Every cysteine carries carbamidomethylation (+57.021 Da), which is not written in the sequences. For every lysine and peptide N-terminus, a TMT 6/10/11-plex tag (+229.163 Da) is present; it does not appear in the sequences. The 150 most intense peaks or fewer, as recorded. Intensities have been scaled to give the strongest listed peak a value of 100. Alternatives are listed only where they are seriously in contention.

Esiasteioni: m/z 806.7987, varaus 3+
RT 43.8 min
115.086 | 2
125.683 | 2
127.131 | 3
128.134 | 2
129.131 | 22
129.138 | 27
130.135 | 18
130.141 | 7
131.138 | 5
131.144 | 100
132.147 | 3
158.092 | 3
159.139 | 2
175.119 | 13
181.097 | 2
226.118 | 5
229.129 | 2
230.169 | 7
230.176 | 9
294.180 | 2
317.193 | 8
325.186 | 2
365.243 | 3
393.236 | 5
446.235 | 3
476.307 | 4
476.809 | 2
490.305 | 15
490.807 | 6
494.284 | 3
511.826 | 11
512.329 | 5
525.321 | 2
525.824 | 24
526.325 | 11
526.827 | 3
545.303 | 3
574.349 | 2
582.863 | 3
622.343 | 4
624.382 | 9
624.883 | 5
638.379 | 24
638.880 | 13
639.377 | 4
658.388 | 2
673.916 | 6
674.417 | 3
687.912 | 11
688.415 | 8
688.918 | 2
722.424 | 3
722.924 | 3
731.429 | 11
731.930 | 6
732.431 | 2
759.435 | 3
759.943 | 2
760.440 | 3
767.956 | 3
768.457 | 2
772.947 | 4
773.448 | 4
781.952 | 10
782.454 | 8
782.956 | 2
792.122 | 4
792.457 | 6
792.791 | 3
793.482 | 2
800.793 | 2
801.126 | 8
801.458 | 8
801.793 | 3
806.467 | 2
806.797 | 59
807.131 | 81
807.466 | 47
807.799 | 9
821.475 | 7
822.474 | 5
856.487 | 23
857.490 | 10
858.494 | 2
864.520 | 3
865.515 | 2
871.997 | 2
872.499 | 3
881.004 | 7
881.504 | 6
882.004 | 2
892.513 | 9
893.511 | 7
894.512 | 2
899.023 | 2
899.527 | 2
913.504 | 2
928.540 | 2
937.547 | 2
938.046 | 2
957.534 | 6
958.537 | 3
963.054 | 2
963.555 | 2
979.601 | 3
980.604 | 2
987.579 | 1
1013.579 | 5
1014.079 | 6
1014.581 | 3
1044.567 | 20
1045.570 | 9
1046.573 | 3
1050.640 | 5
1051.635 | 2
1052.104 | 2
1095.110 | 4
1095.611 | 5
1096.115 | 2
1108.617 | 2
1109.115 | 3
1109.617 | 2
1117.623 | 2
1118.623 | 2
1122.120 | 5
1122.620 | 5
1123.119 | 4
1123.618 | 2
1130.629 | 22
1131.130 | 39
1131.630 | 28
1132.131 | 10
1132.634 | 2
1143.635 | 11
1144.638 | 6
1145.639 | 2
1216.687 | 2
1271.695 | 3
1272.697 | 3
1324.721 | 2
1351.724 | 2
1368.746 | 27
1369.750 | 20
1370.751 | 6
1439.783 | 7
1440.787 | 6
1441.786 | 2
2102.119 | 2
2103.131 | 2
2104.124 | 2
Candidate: YTQKAPQVSTPTLVEAAR
Confidence: 99%
Could also be: nothing close
PTMs: only the fixed ones
Calculated monoisotopic mass: 2417.3684 Da
Error: +2.4 ppm
Intensity explained: 77%
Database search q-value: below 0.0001
From protein: Albumin (Alb, P07724)
Position in protein: 435-452
Protein's organism: Mus musculus
Order taken from the database: none
Peak annotations: reporter 127.13; reporter 128.13; reporter 129.13; reporter 129.14; reporter 130.14; reporter 130.14; reporter 131.14; reporter 131.14; reporter M+1 132.15; y(1)-NH3 158.09; y(1) 175.12; PQ internal 226.12; y(2)-NH3 229.13; whole tag 230.17; y(3) 317.19; PQV internal 325.19; a(1) 365.24; b(1) 393.24; y(4) 446.24; b(4)++ 490.31; b(4)++ M+1 490.81; b(2) 494.28; b(5)++ 525.82; b(5)++ M+1 526.33; b(5)++ M+2 526.83; y(5) 545.30; b(6)++ 574.35; b(3) 622.34; b(7)++ 638.38; b(7)++ M+1 638.88; b(7)++ M+2 639.38; y(6) 658.39; b(8)++ 687.91; b(8)++ M+1 688.42; b(8)++ M+2 688.92; b(9)-H2O++ 722.42; b(9)-H2O++ M+1 722.92; b(9)++ 731.43; b(9)++ M+1 731.93; b(9)++ M+2 732.43; y(7) 759.44; y(7) M+1 760.44; b(10)-H2O++ 772.95; b(10)-H2O++ M+1 773.45; b(10)++ 781.95; b(10)++ M+1 782.45; b(10)++ M+2 782.96; p-H2O+++ 800.79; p-NH3+++ 801.13; p-NH3+++ M+1 801.46; p-NH3+++ M+2 801.79; p+++ 806.80; p+++ M+1 807.13; p+++ M+2 807.47; p+++ M+3 807.80; b(11)-H2O++ 821.48; y(8) 856.49; y(8) M+1 857.49; y(8) M+2 858.49; b(12)-H2O++ 872.00; b(12)-NH3++ 872.50; b(12)++ 881.00; b(12)++ M+1 881.50; b(12)++ M+2 882.00; y(15)++ 899.02; y(15)++ M+1 899.53; b(13)-H2O++ 928.54; b(13)++ 937.55; b(13)++ M+1 938.05; y(9) 957.53; y(9) M+1 958.54; y(16)++ 963.05; y(16)++ M+1 963.56; b(4) 979.60; b(4) M+1 980.60; y(17)++ 1013.58; y(17)++ M+1 1014.08; y(17)++ M+2 1014.58; y(10) 1044.57; y(10) M+1 1045.57; y(10) M+2 1046.57; b(5) 1050.64; b(5) M+1 1051.64; y(11) 1143.64; y(11) M+1 1144.64; y(11) M+2 1145.64; y(12) 1271.70; y(12) M+1 1272.70; y(13)-NH3 1351.72; y(13) 1368.75; y(13) M+1 1369.75; y(13) M+2 1370.75; y(14) 1439.78; y(14) M+1 1440.79; y(14) M+2 1441.79

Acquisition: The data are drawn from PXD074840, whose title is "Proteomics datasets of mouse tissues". The biological source of the sample is Mus musculus. Conditions of this sample: strain: C57BL/6N; sex: male and female mixed in TMT set. The peptides result from digestion with trypsin. MS/MS on Orbitrap Exploris 240, fragmentation by HCD.